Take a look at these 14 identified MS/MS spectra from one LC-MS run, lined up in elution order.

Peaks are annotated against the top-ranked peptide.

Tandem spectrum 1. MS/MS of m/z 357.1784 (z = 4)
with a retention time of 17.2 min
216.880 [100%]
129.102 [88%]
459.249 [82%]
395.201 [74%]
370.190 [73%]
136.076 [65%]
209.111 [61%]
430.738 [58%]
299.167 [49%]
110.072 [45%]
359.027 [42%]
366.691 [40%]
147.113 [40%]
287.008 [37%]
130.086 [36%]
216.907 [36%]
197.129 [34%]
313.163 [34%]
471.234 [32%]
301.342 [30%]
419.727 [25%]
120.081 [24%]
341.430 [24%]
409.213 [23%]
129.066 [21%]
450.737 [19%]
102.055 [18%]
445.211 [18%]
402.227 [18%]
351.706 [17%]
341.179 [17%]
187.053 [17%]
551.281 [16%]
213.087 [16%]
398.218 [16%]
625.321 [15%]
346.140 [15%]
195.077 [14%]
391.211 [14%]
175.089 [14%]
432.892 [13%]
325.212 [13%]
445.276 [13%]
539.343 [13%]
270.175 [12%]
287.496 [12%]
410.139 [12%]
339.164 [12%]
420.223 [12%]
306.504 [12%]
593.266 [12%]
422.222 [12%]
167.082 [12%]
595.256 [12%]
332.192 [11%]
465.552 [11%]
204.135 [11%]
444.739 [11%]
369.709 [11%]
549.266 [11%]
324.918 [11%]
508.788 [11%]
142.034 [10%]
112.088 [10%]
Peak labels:
129.102 y1-18
459.249 y8(2+)
430.738 y7(2+)
147.113 y1
130.086 y1-17
120.081 imm. F
341.430 precursor-64(4+)+i
450.737 y8-17(2+)
102.055 imm. E
445.211 b8-18(2+)
402.227 y6(2+)
341.179 precursor-64(4+)
346.140 b3-64
287.496 y7(3+)
410.139 b3
306.504 y8(3+)
422.222 y7-17(2+)
508.788 y9(2+)
112.088 imm. R-17
Peptide: M[+15.9949]FDVGGQRSERK
Certainty: 90%

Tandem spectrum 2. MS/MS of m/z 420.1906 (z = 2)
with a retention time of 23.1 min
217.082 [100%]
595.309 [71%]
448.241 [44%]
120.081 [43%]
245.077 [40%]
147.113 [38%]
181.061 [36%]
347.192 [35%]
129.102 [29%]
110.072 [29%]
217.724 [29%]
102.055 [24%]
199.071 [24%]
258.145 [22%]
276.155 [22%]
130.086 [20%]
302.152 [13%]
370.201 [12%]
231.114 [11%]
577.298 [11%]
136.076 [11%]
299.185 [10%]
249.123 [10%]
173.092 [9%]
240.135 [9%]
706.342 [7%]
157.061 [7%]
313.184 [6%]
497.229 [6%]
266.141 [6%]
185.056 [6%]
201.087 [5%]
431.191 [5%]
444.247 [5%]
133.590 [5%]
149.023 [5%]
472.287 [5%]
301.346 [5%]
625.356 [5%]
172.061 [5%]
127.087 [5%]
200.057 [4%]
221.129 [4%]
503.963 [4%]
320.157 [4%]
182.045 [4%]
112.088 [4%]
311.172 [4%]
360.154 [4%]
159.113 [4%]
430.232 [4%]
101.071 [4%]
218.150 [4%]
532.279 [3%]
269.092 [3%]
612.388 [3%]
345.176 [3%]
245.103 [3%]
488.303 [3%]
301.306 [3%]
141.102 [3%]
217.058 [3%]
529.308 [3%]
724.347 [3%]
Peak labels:
217.082 a2
595.309 y5
448.241 y4
120.081 imm. F
245.077 b2
147.113 y1
347.192 y3
129.102 y1-18
102.055 imm. E
258.145 y2-18
276.155 y2
130.086 y1-17
231.114 int(FT-18)
577.298 y5-18
249.123 int(FT)
173.092 int(TA)
706.342 y6-18
201.087 int(AE)
221.129 int(FT-28)
430.232 y4-18
724.347 y6
Peptide: DEFTAEK
Certainty: 99%

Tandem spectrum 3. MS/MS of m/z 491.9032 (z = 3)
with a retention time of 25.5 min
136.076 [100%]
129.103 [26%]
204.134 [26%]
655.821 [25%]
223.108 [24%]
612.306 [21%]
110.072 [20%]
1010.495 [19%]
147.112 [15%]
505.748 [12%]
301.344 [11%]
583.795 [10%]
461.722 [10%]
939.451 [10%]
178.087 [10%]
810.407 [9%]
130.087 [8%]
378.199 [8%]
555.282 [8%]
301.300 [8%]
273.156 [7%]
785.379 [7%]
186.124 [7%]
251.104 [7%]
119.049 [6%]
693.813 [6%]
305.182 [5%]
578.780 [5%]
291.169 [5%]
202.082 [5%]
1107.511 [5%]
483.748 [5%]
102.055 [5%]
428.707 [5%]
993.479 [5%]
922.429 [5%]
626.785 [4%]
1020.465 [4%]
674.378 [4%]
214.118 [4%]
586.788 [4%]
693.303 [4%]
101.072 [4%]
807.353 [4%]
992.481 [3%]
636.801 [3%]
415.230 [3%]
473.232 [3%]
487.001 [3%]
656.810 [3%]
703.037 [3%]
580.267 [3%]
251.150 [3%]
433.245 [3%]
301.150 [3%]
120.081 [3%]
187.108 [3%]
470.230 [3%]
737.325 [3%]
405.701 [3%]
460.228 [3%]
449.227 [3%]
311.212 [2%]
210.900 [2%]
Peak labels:
136.076 imm. Y
129.103 y1-18
204.134 y2
655.821 y13(2+)
223.108 a2
612.306 y12(2+)
1010.495 y9
147.112 y1
505.748 y9(2+)
583.795 y11(2+)
461.722 y8-17(2+)
939.451 y8
810.407 y7
130.087 y1-17
555.282 y10(2+)
186.124 y2-18
251.104 b2
202.082 int(SGG)
102.055 imm. E
993.479 y9-17
922.429 y8-17
626.785 b12-18(2+)
214.118 int(GGV)
992.481 y9-18
473.232 y5-18
301.150 int(SGGV)
187.108 y2-17
470.230 y8(2+)
Peptide: YSGGVAEYRASEGK
Certainty: 99%

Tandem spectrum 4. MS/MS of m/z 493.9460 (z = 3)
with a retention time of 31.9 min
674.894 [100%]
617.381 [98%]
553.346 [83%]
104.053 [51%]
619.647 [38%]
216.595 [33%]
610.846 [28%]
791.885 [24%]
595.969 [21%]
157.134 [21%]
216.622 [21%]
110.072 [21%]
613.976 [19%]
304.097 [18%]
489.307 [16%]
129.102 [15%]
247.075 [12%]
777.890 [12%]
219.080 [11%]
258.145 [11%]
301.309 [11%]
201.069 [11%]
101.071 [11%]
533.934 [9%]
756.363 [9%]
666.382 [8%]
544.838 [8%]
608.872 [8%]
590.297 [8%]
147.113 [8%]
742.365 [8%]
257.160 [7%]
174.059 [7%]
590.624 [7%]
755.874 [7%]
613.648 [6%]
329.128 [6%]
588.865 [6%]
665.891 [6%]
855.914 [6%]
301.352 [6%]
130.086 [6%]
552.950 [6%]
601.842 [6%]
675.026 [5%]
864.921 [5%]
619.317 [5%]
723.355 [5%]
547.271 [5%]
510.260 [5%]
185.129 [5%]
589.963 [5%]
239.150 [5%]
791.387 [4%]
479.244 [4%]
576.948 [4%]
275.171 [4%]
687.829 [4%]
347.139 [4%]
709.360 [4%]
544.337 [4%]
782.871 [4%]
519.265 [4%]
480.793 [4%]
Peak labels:
674.894 y12(2+)
617.381 y11(2+)
553.346 int(PSRVL)
104.053 imm. M
110.072 imm. H
304.097 b3
129.102 y1-18
247.075 b2
219.080 a2
666.382 y12-17(2+)
544.838 y9-17(2+)
608.872 y11-17(2+)
147.113 y1
588.865 y10(2+)
665.891 y12-18(2+)
130.086 y1-17
Peptide: MDGAPSRVLHIRK
Certainty: 90%

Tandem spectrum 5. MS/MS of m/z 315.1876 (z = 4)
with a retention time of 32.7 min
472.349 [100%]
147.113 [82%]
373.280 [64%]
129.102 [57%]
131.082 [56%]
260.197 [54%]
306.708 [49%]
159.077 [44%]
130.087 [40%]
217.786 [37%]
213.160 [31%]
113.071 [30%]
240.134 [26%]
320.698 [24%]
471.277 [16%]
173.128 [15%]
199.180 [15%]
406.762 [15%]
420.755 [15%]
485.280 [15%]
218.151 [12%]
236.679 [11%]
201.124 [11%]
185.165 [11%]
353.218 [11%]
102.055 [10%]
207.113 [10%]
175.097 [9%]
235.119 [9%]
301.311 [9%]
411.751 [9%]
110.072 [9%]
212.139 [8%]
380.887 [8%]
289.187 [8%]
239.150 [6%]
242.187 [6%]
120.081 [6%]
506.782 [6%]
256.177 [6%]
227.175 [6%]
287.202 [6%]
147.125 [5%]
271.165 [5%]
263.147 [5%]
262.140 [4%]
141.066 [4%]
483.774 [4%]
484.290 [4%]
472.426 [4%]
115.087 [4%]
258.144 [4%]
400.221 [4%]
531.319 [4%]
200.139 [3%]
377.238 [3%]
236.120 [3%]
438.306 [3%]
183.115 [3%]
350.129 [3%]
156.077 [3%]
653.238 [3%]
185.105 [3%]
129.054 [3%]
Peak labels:
147.113 y1
129.102 y1-18
130.087 y1-17
320.698 b5(2+)
420.755 b7(2+)
485.280 b8(2+)
218.151 y2
201.124 y2-17
102.055 imm. E
411.751 b7-18(2+)
289.187 y3
239.150 b2-17
120.081 b2-17(2+)
256.177 b2
484.290 b4
400.221 y4-18
200.139 y2-18
377.238 b6(2+)
Peptide: VRLDRLSEAAK
Certainty: 99%

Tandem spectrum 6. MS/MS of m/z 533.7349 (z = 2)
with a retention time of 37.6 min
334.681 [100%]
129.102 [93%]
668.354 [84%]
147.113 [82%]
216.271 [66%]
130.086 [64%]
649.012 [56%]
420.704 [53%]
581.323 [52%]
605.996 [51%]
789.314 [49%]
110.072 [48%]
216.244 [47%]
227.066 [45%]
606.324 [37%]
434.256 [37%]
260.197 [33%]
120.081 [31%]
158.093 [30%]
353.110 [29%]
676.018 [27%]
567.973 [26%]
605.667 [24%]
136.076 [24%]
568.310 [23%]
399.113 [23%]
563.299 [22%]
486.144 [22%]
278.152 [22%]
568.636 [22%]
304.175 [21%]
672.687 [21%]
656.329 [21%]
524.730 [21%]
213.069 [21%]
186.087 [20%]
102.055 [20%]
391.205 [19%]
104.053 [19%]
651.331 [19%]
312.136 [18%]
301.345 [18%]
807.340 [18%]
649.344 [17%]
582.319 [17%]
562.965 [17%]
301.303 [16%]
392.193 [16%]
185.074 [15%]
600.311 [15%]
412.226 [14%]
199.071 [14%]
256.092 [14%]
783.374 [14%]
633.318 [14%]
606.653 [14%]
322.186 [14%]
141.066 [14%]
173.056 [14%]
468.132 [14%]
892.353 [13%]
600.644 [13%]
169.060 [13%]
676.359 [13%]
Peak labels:
334.681 y5(2+)
129.102 y1-18
668.354 y5
147.113 y1
130.086 y1-17
420.704 y7(2+)
581.323 y4
789.314 b7
227.066 b2
434.256 y3
120.081 imm. F
399.113 b4
486.144 b5
278.152 y2
304.175 int(FR)
524.730 precursor-18(2+)
391.205 int(SFR)
104.053 imm. M
651.331 y5-17
392.193 y6(2+)
199.071 a2
256.092 a3
783.374 y6
173.056 int(DG)
468.132 b5-18
Peptide: [-17.0265]-QDGDSFRMK
Certainty: 99%

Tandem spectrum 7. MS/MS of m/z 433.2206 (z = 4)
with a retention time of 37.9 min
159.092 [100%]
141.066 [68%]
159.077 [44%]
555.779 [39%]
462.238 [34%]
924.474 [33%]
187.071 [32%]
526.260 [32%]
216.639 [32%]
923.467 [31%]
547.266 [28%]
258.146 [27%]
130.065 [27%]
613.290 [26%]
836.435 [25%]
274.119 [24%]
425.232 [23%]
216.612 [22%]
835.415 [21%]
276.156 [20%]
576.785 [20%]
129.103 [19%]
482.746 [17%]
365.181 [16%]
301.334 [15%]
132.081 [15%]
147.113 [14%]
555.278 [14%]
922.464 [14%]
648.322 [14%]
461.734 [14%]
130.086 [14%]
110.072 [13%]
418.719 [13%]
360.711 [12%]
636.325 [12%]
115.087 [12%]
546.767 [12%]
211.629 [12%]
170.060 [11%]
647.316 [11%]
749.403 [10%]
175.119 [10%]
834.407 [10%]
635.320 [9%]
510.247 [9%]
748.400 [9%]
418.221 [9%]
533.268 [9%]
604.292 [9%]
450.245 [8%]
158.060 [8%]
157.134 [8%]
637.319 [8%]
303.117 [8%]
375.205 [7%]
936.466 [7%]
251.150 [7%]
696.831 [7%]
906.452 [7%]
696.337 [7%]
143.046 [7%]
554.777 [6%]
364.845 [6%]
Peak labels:
526.260 y8(2+)
425.232 y6(2+)
576.785 y9(2+)
482.746 y7(2+)
110.072 imm. H
360.711 y5(2+)
175.119 y1
450.245 b5
157.134 a2
696.337 y12-17(2+)
Peptide: ALHGAQTSDEERFLR
Certainty: 90%

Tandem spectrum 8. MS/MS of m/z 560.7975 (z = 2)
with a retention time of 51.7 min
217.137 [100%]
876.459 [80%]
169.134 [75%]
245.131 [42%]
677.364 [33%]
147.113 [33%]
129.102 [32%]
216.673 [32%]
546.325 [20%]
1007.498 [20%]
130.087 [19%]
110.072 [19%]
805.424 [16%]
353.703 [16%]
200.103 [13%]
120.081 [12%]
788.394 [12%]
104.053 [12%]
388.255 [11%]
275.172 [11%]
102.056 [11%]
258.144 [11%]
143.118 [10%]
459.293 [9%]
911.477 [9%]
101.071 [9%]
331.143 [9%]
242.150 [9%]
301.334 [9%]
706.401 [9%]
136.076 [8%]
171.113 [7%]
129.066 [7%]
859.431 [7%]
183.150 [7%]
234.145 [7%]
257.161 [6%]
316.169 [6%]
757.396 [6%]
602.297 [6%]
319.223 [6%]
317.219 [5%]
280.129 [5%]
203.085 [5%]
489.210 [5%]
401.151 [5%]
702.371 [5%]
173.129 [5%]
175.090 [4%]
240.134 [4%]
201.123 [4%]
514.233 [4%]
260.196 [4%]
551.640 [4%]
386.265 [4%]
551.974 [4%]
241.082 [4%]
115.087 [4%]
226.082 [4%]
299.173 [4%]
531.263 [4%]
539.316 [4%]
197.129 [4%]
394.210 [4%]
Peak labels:
217.137 a2
876.459 y8
245.131 b2
677.364 y6
147.113 y1
129.102 y1-18
546.325 y5
1007.498 y9
130.087 y1-17
805.424 y7
200.103 int(AQ)
788.394 y7-17
104.053 imm. M
388.255 y3
275.172 y2
258.144 y2-17
459.293 y4
101.071 imm. Q
331.143 int(MAQ)
242.150 int(LQ)
859.431 y8-17
257.161 y2-18
316.169 b3
203.085 int(MA)
175.090 int(MA-28)
394.210 y7-18(2+)
Peptide: IMAQMSALQK
Certainty: 99%

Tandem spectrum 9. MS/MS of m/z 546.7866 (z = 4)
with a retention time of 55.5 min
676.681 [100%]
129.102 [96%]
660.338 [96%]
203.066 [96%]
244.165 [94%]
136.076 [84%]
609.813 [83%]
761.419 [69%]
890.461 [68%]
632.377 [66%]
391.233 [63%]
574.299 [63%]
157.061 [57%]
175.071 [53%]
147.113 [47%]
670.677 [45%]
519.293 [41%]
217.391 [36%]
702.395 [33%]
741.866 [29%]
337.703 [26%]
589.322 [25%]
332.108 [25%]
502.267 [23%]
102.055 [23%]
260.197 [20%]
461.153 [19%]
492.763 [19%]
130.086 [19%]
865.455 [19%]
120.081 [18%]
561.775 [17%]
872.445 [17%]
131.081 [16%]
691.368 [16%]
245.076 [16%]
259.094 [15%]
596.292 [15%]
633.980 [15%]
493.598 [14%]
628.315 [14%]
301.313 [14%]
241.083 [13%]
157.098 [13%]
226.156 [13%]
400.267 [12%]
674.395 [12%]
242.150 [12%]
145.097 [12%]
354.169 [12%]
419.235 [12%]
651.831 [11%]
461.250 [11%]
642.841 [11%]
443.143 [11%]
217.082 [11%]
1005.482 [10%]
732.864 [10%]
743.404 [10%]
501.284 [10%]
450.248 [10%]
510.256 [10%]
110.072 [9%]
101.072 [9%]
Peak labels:
676.681 y16(3+)
129.102 a2
660.338 y11(2+)
244.165 y2
136.076 imm. Y
609.813 y10(2+)
574.299 y9(2+)
147.113 y1
702.395 b6
741.866 y12(2+)
102.055 imm. E
492.763 y8(2+)
130.086 y1-17
865.455 b7
120.081 imm. F
157.098 b2
226.156 y2-18
400.267 y3
674.395 a6
651.831 y11-17(2+)
732.864 y12-18(2+)
Peptide: GVFRELYTAYSREPDRPK
Certainty: 99%
Looks chimeric with: SDEELQFPK (2+, m/z 546.76): b2 203.066, b3 332.108, y3 391.233, b4 461.153, y4 519.293, y5 632.377, y6 761.419, y7 890.461, y8 1005.482

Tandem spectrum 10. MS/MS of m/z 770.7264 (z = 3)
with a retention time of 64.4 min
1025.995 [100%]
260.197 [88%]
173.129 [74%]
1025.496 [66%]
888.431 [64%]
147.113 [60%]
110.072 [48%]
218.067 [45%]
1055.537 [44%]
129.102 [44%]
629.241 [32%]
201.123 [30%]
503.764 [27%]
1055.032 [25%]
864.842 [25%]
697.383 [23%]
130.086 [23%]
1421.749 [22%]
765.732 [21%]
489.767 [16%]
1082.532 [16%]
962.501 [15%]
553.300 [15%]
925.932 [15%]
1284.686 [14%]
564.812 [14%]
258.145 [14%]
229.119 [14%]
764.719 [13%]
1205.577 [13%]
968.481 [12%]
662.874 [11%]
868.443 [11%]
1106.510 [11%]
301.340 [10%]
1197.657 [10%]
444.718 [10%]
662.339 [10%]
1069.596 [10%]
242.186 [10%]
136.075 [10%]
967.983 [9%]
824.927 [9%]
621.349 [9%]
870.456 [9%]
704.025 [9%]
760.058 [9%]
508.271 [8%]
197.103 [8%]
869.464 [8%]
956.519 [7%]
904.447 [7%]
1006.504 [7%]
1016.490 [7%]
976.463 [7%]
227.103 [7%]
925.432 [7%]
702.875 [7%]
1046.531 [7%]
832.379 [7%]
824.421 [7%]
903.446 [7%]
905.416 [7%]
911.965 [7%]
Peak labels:
1025.995 b18(2+)
260.197 y2
147.113 y1
110.072 imm. H
129.102 y1-18
503.764 b8(2+)
130.086 y1-17
1082.532 b19(2+)
553.300 b9(2+)
258.145 int(GSL)
764.719 precursor-18(3+)
1205.577 y11
1106.510 y10
242.186 y2-18
869.464 b7
904.447 y8
Peptide: WLLRGQDHVVSDFSEHGSLK
Certainty: 90%

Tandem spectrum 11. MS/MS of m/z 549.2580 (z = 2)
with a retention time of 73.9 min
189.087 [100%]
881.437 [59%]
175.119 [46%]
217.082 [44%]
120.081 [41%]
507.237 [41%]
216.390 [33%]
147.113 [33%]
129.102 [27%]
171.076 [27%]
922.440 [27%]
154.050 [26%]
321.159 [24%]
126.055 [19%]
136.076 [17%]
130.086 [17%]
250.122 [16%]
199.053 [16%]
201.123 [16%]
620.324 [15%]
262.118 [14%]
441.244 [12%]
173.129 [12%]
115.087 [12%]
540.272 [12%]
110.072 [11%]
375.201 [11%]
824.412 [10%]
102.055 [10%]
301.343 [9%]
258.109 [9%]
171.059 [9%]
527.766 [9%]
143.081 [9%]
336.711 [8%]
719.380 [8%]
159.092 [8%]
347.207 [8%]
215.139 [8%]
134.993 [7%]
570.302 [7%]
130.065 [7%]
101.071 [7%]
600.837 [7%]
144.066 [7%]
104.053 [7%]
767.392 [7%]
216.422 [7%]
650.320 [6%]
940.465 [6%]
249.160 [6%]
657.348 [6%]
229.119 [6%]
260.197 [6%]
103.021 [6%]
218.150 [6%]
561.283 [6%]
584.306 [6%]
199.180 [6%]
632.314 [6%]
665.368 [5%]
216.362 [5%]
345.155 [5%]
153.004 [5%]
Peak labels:
189.087 a2
881.437 y8
217.082 b2
120.081 imm. F
507.237 y4
147.113 y1
129.102 y1-18
321.159 y3
130.086 y1-17
250.122 y2
620.324 y5
262.118 int(GGF)
375.201 int(GGFI)
824.412 y7
102.055 imm. E
159.092 imm. W
767.392 y6
Peptide: SEGGFIWACK
Certainty: 99%

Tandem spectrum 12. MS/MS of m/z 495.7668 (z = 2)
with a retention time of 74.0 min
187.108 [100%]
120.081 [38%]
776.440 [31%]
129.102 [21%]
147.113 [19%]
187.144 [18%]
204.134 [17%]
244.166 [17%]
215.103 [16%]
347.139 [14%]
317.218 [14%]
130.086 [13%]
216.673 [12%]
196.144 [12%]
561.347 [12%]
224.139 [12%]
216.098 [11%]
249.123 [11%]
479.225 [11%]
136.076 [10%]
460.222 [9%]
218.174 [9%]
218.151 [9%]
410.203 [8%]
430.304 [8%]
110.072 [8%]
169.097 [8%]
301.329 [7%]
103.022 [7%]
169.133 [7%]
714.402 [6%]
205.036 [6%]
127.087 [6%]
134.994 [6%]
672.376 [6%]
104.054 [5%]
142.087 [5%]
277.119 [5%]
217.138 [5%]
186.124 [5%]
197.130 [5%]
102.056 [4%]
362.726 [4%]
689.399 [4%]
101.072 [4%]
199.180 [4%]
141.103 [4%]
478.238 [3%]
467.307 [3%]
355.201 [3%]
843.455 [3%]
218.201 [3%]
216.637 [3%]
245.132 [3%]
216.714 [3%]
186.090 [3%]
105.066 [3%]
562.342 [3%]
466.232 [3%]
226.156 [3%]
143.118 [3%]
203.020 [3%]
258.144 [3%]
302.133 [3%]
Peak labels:
187.108 a2
776.440 y7
129.102 y1-18
147.113 y1
204.134 y2
215.103 b2
347.139 int(SQM)
317.218 y3
130.086 y1-17
561.347 y5
460.222 int(SQML)
430.304 y4
672.376 y6-17
104.054 imm. M
186.124 y2-18
689.399 y6
101.072 imm. Q
302.133 b3
Peptide: DVSQMLLGK
Certainty: 99%

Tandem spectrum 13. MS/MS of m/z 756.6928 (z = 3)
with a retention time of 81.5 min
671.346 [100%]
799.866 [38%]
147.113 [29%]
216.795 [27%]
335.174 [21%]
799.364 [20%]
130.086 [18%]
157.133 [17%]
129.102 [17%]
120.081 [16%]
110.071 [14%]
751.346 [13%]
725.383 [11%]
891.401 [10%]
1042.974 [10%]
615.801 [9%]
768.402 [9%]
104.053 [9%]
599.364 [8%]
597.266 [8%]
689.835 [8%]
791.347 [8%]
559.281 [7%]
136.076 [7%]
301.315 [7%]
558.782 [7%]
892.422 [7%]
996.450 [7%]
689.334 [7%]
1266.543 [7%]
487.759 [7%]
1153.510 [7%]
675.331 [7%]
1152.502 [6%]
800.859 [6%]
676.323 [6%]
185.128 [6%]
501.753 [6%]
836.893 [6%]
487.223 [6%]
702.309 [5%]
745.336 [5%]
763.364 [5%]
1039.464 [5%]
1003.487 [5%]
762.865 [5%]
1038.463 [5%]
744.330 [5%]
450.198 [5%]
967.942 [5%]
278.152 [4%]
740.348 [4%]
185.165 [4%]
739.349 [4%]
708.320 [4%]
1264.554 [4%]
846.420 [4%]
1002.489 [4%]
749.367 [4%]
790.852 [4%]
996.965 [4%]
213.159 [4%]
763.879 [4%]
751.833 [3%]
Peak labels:
671.346 b6
799.866 y13(2+)+i
147.113 y1
335.174 y3
799.364 y13(2+)
130.086 y1-17
157.133 a2
129.102 y1-18
120.081 imm. F
110.071 imm. H
891.401 y7
615.801 b11(2+)
768.402 b7
104.053 imm. M
597.266 y5
689.835 b12(2+)+i
559.281 b10(2+)+i
558.782 b10(2+)
689.334 b12(2+)
1266.543 y10
1153.510 y9+i
1152.502 y9
185.128 b2
501.753 b9(2+)
487.223 int(SQRD)
702.309 y11(2+)
763.364 b13(2+)+i
1039.464 y8+i
762.865 b13(2+)
1038.463 y8
744.330 y6
450.198 y4
278.152 y2
1002.489 b9
790.852 y13-17(2+)
Peptide: ALSQRDPPHNNFFFFDGMK
Certainty: 99%

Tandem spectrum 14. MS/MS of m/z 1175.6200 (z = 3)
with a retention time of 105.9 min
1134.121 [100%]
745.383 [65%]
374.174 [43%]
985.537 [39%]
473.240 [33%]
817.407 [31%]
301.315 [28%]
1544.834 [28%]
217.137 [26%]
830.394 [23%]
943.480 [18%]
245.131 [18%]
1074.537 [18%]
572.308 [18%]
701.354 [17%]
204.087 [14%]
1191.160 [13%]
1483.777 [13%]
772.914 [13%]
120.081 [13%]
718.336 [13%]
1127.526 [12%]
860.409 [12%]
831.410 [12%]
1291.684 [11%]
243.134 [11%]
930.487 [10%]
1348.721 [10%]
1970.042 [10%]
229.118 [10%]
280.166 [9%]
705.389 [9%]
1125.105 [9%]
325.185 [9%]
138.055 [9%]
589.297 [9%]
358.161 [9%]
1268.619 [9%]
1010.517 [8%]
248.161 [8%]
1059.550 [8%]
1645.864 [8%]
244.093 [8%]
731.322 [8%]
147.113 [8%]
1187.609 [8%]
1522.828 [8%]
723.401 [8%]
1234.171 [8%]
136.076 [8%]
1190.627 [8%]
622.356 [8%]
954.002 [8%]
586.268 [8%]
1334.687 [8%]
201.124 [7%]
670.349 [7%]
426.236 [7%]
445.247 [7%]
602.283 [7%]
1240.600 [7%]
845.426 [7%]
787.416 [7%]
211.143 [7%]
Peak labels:
1134.121 y20(2+)
745.383 y6
374.174 b3
985.537 y17(2+)
473.240 b4
1544.834 y13
217.137 a2
830.394 b7
943.480 b8
245.131 b2
1074.537 y9
572.308 b5
701.354 b6
772.914 y13(2+)
120.081 imm. F
1127.526 b10-18
860.409 y7
1291.684 y23(2+)
243.134 int(IE)
1970.042 y17
229.118 int(EV)
1125.105 y20-18(2+)
325.185 int(LPN)
358.161 int(VEE)
248.161 y2
1645.864 y14
147.113 y1
1187.609 y10
1234.171 y22(2+)
622.356 int(PSLPNL)
1334.687 y11
201.124 int(SI)
426.236 int(PNLT)
445.247 a4
1240.600 b11-18
211.143 int(IP)
Peptide: MIEVVEEIDSIPSLPNLTPLFITIDPERDTK
Certainty: 99%

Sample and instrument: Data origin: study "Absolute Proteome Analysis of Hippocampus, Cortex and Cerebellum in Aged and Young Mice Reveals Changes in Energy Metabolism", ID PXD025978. Sample species: Mus musculus. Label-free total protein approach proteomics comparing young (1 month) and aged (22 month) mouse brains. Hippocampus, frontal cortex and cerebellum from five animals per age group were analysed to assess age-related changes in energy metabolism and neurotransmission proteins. The sample: strain: C57BL/10J; extract: SDS lysate, MED FASP LysC and trypsin digest. Digest: trypsin. Fragmentation by HCD; spectra measured on Q Exactive HF.